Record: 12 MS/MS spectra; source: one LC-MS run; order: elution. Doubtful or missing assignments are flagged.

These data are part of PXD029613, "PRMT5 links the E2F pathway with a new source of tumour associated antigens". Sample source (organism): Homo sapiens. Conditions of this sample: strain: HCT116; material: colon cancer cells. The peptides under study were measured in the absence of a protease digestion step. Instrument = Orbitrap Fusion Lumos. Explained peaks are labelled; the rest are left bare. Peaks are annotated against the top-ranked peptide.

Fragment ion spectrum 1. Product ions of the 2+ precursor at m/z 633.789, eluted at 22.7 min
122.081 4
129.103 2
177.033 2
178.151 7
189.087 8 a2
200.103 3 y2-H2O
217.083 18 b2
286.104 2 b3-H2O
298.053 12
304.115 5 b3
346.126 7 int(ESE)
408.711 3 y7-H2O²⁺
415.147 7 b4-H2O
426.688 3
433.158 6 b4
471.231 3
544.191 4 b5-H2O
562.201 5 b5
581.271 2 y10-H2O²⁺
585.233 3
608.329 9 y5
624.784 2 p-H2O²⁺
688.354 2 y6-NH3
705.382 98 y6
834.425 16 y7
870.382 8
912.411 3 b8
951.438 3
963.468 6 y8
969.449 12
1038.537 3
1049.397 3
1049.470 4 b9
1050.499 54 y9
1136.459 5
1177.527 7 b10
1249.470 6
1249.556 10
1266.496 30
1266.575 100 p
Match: SESEEPPRHQA (99%)
Cleavages seen: 8 of 10

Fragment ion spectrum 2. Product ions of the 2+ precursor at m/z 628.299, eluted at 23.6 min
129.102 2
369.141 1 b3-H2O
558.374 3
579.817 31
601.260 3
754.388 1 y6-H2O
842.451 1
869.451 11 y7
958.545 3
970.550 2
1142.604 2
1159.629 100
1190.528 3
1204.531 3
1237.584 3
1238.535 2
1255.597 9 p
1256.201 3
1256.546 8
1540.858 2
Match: EEQPQDERKP (60%); or anything else (40%)

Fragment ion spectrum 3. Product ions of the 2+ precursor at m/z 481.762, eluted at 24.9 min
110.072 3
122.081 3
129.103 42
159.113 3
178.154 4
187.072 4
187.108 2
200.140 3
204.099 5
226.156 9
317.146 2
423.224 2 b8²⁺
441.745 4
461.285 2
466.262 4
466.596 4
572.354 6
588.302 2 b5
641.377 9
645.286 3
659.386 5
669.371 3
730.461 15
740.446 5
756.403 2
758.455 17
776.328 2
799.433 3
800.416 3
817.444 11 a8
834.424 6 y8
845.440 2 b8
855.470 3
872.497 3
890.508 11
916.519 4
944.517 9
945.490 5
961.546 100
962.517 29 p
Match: KSDEKASVV (90%)
Cleavages seen: 3 of 8

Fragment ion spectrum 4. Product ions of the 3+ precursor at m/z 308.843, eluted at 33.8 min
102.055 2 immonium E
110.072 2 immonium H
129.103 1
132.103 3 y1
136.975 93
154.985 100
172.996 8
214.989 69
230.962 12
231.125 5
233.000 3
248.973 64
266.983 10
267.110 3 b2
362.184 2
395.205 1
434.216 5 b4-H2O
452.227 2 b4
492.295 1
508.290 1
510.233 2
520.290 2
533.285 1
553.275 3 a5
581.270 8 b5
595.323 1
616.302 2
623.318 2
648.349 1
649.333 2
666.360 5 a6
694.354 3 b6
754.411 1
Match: HEGKELVI (85%); or anything else (15%)
Cleavages seen: 5 of 7

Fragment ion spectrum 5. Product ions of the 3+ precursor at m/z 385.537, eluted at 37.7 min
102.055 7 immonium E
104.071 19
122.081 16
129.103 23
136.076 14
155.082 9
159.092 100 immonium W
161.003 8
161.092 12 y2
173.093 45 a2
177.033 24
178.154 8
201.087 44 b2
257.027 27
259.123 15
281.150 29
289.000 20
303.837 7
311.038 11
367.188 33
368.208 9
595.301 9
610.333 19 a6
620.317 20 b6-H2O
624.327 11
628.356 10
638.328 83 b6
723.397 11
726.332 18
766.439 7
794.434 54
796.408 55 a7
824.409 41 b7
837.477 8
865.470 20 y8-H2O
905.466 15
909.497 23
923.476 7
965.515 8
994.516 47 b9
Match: AEAKTHWLGAA (90%)
Cleavages seen: 4 of 10

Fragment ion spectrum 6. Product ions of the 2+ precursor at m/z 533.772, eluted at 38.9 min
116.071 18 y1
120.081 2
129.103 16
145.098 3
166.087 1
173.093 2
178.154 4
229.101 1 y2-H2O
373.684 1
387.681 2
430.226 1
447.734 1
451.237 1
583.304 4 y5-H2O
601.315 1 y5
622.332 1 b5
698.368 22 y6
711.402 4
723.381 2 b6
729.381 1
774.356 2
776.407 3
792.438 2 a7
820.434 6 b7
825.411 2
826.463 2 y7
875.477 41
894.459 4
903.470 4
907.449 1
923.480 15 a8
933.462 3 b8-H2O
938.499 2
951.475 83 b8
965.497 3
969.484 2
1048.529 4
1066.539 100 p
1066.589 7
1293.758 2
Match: (pyro)-QEKPRTPMP (99%)
Cleavages seen: 7 of 8

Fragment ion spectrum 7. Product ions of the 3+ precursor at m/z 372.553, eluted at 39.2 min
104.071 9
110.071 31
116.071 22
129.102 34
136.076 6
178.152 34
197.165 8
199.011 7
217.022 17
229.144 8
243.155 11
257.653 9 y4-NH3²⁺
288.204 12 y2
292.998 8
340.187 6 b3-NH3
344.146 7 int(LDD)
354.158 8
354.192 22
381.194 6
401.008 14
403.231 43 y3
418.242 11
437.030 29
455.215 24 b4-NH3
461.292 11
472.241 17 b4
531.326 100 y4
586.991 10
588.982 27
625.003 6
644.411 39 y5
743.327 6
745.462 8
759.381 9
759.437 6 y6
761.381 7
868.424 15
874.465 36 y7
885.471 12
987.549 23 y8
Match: KLDDIKDRI (99%)
Cleavages seen: 7 of 8

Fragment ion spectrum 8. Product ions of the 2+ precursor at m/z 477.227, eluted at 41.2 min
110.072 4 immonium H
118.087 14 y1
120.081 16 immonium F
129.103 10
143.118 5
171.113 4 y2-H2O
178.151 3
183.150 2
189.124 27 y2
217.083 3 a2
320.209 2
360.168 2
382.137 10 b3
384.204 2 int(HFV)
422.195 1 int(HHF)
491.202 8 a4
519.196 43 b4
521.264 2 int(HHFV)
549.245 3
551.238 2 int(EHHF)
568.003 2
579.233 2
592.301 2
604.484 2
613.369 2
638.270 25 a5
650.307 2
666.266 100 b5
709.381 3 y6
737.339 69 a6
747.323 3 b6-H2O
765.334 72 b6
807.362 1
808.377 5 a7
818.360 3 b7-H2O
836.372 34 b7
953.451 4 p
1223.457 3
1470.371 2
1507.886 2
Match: DEHHFVAV (99%)
Cleavages seen: 6 of 7

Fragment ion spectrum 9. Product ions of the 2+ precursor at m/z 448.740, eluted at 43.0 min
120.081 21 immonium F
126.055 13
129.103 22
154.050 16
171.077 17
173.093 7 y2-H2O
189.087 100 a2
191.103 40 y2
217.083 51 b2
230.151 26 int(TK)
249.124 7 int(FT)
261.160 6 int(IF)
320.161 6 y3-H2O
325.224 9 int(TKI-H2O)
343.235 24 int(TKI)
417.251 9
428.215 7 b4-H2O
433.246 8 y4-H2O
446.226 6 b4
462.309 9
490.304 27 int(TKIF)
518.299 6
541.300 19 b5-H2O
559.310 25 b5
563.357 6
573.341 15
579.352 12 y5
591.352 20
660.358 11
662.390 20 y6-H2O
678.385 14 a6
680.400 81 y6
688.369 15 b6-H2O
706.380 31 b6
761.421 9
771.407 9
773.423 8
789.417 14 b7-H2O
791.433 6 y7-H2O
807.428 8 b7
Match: SETKIFTA (99%)
Cleavages seen: 6 of 7

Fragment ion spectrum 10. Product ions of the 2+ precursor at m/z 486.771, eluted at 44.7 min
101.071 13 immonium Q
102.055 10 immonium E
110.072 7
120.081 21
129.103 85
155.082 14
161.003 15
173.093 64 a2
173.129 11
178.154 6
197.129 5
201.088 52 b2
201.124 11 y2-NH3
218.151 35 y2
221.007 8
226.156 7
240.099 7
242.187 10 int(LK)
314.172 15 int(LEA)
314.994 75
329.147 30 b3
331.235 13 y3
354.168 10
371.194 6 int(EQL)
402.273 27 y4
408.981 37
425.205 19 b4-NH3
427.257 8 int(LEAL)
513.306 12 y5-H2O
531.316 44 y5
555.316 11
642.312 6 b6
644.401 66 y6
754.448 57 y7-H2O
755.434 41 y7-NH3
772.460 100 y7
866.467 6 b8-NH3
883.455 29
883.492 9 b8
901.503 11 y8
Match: AEQLEALKA (99%)
Cleavages seen: 8 of 8

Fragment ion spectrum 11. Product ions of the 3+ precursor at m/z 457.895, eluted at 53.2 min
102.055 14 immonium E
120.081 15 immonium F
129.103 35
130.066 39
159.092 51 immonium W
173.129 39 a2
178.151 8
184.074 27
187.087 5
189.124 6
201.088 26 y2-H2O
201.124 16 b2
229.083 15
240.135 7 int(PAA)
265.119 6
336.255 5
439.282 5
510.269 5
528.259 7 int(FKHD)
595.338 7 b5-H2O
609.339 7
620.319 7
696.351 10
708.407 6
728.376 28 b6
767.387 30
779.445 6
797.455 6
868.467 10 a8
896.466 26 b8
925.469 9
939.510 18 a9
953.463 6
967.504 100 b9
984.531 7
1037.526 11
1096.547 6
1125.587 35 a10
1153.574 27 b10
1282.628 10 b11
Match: SLFKHDPAAWEA (99%)
Cleavages seen: 6 of 11

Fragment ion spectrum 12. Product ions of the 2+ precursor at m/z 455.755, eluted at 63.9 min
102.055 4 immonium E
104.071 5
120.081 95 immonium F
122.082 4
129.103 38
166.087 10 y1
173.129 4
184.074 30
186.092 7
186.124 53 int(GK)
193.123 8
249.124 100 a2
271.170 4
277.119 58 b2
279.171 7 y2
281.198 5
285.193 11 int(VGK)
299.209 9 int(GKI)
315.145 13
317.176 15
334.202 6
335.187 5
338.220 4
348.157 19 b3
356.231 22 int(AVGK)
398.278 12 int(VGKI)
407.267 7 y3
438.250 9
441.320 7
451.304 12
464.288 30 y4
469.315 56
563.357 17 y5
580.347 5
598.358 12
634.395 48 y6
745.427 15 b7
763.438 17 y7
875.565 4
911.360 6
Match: FEAVGKIF (99%)
Cleavages seen: 7 of 7